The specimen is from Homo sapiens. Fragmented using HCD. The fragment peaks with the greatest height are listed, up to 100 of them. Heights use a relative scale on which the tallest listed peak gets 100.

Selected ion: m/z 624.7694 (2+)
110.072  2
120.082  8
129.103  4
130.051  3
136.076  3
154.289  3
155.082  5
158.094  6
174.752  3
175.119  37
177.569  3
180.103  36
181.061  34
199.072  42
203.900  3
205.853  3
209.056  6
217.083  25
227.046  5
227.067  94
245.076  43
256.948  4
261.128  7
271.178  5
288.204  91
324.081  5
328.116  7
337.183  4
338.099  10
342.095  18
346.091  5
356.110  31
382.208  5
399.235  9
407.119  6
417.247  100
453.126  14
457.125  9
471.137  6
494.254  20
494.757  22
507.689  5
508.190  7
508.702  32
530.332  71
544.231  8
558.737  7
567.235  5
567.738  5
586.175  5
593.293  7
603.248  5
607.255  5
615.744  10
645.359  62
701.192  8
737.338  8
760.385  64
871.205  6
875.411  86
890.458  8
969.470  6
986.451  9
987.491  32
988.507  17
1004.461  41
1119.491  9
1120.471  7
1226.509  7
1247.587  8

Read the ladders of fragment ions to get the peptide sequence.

Precursor m/z = 624.7694, charge = 2+, neutral mass = 1247.524 Da.

y series, C-terminal residue first, counted from water plus a proton (19.018):
y1 175.119: +156.101 = R
y2 288.204: +113.085 = L/I
y3 417.247: +129.043 = E
y4 530.332: +113.085 = L/I
y5 645.359: +115.027 = D
y6 760.385: +115.026 = D
y7 875.411: +115.026 = D
y8 1004.461: +129.050 = E
y9 1119.491: +115.030 = D
Subtracting the last y ion from MH+: 129.04 = E

Answer: the peptide is EDEDDDIELR, with calculated mass 1247.515 Da. Telling L from I takes more than these masses.

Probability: 0.99
Ions assigned: 175.119 (y1+), 288.204 (y2+), 417.247 (y3+), 530.332 (y4+), 645.359 (y5+), 760.385 (y6+), 875.411 (y7+), 1004.461 (y8+), 1119.491 (y9+), 245.076 (b2+), 158.094 (y1-NH3+), 271.178 (y2-NH3+), 399.235 (y3-H2O+), 986.451 (y8-H2O+), 227.067 (b2-H2O+), 356.110 (b3-H2O+), 471.137 (b4-H2O+), 701.192 (b6-H2O+), 217.083 (a2+), 346.091 (internal DDD)